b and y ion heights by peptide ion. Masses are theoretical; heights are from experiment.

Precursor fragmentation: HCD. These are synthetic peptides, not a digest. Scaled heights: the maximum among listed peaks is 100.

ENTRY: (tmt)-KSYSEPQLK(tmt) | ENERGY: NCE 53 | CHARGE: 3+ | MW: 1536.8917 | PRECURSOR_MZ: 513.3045
|mass/charge|Intensity %|assignment|
|---:|---:|---:|
|376.276|100|y1|
|445.297|48|b2|
|489.360|62|y2|
|608.361|11|b3|
|617.418|19|y3|
|695.393|8|b4|
|714.471|8|y4|
|824.435|3|b5|

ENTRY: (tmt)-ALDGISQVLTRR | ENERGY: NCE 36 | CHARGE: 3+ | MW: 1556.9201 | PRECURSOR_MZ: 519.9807
|mass/charge|Intensity %|assignment|
|---:|---:|---:|
|166.114|2|y2++|
|175.119|63|y1|
|216.638|2|y3++|
|273.180|7|y4++|
|301.207|12|b1|
|322.714|8|y5++|
|331.220|2|y2|
|386.743|8|y6++|
|414.291|10|b2|
|430.259|19|y7++|
|432.268|10|y3|
|486.801|2|y8++|
|515.312|100|y9++|
|529.318|63|b3|
|545.352|17|y4|
|572.825|6|y10++|
|586.340|100|b4|
|629.367|11|y11++|
|644.420|10|y5|
|692.411|24|b11++|
|699.424|40|b5|
|772.479|4|y6|
|786.456|17|b6|
|859.511|6|y7|
|914.514|16|b7|
|1013.583|6|b8|
|1126.667|2|b9|
|1227.715|2|b10|

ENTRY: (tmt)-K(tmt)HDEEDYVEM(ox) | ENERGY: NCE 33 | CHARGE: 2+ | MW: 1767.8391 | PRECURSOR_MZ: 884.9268
|mass/charge|Intensity %|assignment|
|---:|---:|---:|
|166.053|7|y1|
|295.096|5|y2|
|394.164|2|y3|
|549.303|9|b5++|
|557.228|1|y4|
|587.428|6|b1|
|606.817|100|b6++|
|688.348|72|b7++|
|737.883|50|b8++|
|802.404|44|b9++|
|839.514|6|b3|
|968.557|2|b4|
|1097.599|1|b5|
|1212.626|7|b6|
|1375.689|5|b7|
|1474.758|3|b8|

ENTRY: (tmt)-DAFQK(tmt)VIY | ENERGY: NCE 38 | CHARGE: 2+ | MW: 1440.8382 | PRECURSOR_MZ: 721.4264
|mass/charge|Intensity %|assignment|
|---:|---:|---:|
|182.081|1|y1|
|295.165|2|y2|
|345.197|53|b1|
|416.234|28|b2|
|524.813|94|b5++|
|563.303|24|b3|
|574.347|100|b6++|
|630.889|47|b7++|
|691.361|22|b4|
|751.492|9|y4|
|879.550|6|y5|
|1026.619|4|y6|
|1048.619|1|b5|
|1097.656|8|y7|

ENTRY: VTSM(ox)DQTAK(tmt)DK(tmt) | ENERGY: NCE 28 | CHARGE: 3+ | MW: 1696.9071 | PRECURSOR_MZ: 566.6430
|mass/charge|Intensity %|assignment|
|---:|---:|---:|
|201.123|27|b2|
|376.276|9|y1|
|424.784|28|y3++|
|435.191|4|b4|
|460.302|46|y4++|
|491.303|18|y2|
|510.826|63|y5++|
|550.218|4|b5|
|574.856|43|y6++|
|604.313|7|b9++|
|632.369|78|y7++|
|705.887|25|y8++|
|749.403|100|y9++|
|799.927|24|y10++|

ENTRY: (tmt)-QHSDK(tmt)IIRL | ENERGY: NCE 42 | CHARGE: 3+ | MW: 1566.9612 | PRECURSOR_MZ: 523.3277
|mass/charge|Intensity %|assignment|
|---:|---:|---:|
|132.102|11|y1|
|248.147|18|b2++|
|288.203|31|y2|
|291.664|7|b3++|
|349.177|78|b4++|
|358.229|100|b1|
|401.287|17|y3|
|436.318|82|y5++|
|495.288|38|b2|
|527.806|64|b5++|
|537.348|20|y7++|
|582.320|10|b3|
|584.348|48|b6++|
|605.877|40|y8++|
|640.890|59|b7++|
|697.347|60|b4|
|871.629|9|y5|
|1054.605|10|b5|
|1073.688|11|y7|